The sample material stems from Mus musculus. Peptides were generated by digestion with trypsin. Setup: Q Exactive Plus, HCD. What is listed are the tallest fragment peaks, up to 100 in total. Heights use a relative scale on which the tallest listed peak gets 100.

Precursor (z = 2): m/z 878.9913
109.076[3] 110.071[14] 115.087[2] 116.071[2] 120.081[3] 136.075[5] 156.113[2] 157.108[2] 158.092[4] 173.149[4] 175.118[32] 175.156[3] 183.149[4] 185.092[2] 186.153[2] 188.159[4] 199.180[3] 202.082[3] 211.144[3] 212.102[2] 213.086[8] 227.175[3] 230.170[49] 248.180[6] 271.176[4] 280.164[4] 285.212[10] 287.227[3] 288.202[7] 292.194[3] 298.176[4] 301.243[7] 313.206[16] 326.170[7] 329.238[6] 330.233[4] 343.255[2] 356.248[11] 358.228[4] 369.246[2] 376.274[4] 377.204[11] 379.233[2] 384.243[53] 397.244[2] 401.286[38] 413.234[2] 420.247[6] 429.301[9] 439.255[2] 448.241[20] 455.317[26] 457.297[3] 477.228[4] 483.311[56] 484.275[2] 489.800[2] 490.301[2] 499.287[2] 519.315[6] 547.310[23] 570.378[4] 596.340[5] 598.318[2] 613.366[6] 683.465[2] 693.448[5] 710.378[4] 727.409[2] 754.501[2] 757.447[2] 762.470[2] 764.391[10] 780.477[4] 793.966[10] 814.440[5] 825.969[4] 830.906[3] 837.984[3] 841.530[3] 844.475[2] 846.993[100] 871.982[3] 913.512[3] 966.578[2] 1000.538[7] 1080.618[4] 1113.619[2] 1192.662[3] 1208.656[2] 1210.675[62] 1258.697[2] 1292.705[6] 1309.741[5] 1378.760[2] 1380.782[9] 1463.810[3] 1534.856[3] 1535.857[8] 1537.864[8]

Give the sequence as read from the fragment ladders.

The neutral mass calculated from the precursor m/z 878.9913 and charge 2+ is 1755.968 Da.

The y series goes from the C-terminus, and its starting value is water plus a proton (19.018):
y1 175.118: +156.100 = R
y2 288.202: +113.084 = L/I
y3 401.286: +113.084 = L/I
y5 613.366: +212.080 = possibly D + P (order not shown)
y6 727.409: +114.043 = N
y7 814.440: +87.031 = S
y8 913.512: +99.072 = V
y9 1000.538: +87.026 = S
y10 1113.619: +113.081 = L/I
y11 1210.675: +97.056 = P
y12 1309.741: +99.066 = V
y13 1380.782: +71.041 = A
Between the last y ion and the whole peptide (MH+): 376.19 = M(+15.99) with the terminal +229.16

b ladder (N-terminus first), start = proton (1.007):
b1 377.204: +376.197 = M(+15.99) with the terminal +229.16
b2 448.241: +71.037 = A
b3 547.310: +99.069 = V
b5 757.447: +210.137 = possibly L/I + P (order not shown)
b6 844.475: +87.028 = S

What the steps support is (tmt)-M(ox)AVPLSVSN<212.080>LLR; they leave the rest open. Leu and Ile weigh the same, so both are written L.

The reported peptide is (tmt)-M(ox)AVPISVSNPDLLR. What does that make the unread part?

Gap 212.080 -> PD (212.080)
Peptide mass: 1755.976 Da (calculated).

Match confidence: high
Annotated peaks:
157.108 → y1-H2O
158.092 → y1-NH3
175.118 → y1
230.170 → tag ion
271.176 → y2-NH3
280.164 → int. PIS-H2O
288.202 → y2
298.176 → int. PIS
326.170 → int. PDL
377.204 → b1
384.243 → b2-CH4SO
397.244 → int. VPIS
401.286 → y3
420.247 → a2
439.255 → int. PDLL
448.241 → b2
483.311 → b3-CH4SO
484.275 → int. PISVS
499.287 → y4-NH3
519.315 → a3
547.310 → b3
596.340 → y5-NH3
598.318 → int. PISVSN
613.366 → y5
693.448 → b5-CH4SO
710.378 → y6-NH3
727.409 → y6
757.447 → b5
780.477 → b6-CH4SO
814.440 → y7
844.475 → b6
846.993 → precursor-CH4SO++
913.512 → y8
966.578 → b8-CH4SO
1000.538 → y9
1080.618 → b9-CH4SO
1113.619 → y10
1192.662 → y11-H2O
1210.675 → y11
1292.705 → b11-CH4SO
1309.741 → y12
1380.782 → y13